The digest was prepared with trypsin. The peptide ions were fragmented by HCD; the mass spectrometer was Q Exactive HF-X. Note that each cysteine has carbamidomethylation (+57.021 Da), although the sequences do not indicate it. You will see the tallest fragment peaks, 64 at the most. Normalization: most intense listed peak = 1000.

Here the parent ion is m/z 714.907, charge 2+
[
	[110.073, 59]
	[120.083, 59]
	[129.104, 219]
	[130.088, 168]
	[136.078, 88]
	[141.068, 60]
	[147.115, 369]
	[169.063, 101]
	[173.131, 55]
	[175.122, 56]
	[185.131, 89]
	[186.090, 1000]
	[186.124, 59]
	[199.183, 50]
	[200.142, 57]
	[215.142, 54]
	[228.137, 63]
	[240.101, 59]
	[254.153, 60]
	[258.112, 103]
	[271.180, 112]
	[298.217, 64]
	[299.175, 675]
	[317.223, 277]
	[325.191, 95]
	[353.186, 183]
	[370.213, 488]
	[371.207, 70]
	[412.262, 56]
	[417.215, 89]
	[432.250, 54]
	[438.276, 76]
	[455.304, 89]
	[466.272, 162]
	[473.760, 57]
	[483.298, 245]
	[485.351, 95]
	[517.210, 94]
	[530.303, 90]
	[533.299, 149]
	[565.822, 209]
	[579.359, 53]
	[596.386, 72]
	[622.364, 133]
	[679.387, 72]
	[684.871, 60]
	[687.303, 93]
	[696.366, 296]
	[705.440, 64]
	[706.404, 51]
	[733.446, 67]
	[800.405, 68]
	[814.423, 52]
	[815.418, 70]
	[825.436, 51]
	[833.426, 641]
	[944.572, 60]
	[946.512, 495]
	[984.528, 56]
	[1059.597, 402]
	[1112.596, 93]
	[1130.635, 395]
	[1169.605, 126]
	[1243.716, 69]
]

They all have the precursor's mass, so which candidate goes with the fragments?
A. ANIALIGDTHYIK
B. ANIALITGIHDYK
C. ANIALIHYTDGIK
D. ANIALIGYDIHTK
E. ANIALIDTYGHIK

Best fit: C
Matched b and y ions: 18 for A, 17 for B, 24 for C, 17 for D and 18 for E.

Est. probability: 0.99
Peak identities:
110.07  immonium H
129.10  y1-H2O
130.09  y1-NH3
136.08  immonium Y
147.12  y1
169.06  b2-NH3
185.13  internal IA
186.09  b2
200.14  internal NI-CO
228.14  internal NI
271.18  a3
298.22  internal IAL
299.18  b3
317.22  y3
353.19  b4-NH3
370.21  b4
412.26  internal NIAL
417.22  y7++
432.25  y4
455.30  a5
466.27  b5-NH3
473.76  y8++
483.30  b5
517.21  internal HYTD
530.30  y9++
533.30  y5
565.82  y10++
579.36  b6-NH3
596.39  b6
622.36  y11++
679.39  y12++
696.37  y6
733.45  b7
815.42  y7-H2O
833.43  y7
946.51  y8
1059.60  y9
1112.60  b10
1130.64  y10
1169.61  b11
1243.72  y11